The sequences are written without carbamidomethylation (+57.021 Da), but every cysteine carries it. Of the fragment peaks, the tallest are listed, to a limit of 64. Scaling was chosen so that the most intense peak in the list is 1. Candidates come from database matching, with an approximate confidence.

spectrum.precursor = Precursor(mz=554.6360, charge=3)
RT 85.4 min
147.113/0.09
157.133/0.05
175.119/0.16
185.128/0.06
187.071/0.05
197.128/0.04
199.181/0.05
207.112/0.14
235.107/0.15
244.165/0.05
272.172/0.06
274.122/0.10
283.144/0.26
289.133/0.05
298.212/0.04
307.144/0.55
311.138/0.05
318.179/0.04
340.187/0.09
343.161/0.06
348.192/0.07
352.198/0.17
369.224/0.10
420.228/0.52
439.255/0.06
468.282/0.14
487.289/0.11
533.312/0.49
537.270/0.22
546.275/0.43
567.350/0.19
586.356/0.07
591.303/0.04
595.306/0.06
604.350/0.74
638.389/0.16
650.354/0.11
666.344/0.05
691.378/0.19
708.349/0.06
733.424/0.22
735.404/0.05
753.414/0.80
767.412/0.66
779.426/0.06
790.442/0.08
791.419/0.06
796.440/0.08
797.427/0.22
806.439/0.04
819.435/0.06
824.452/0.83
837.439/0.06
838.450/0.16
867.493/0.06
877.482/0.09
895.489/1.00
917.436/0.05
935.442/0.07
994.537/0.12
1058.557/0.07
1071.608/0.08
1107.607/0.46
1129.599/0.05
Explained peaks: y1 +K at 147.113; y2 +C at 307.144; y3 +L at 420.228; y4 +I at 533.312; y5 +A at 604.350; y6 +Y at 767.412; y7 +A at 838.450; b4 at 468.282; b5 +V at 567.350; b6 +A at 638.389; b7 +D at 753.414; b8 +A at 824.452; b9 +A at 895.489; b10 +Y at 1058.557; b11 +A at 1129.599; y2-H2O at 289.133; b7-H2O at 735.404; b8-H2O at 806.439; b9-H2O at 877.482; a9 at 867.493; internal AI-CO at 157.133; internal AI at 185.128; internal AD at 187.071; internal AY-CO at 207.112; internal AY at 235.107; internal LC at 274.122; internal AIL at 298.212; internal PEI at 340.187; internal YAI at 348.192; internal PEIV at 439.255
Rank 1: KPEIVADAAYAILCK
Estimated confidence: 0.99
Modifications: only the fixed ones
Formula: C75H124N18O22S
Monoisotopic mass: 1660.8858 Da
Precursor error: +0.2 ppm
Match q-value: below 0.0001
Order taken from the database: K1-I4

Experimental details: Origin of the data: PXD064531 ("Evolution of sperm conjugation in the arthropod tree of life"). Sample conditions: organism: Cuerna striata; material: spermatostyles (pooled from several males); extract: SDS-PAGE gel slice, in-gel tryptic digest; fraction: gel slice 2. The protein sample was treated with trypsin for digestion. Which instrument? Orbitrap Fusion Lumos.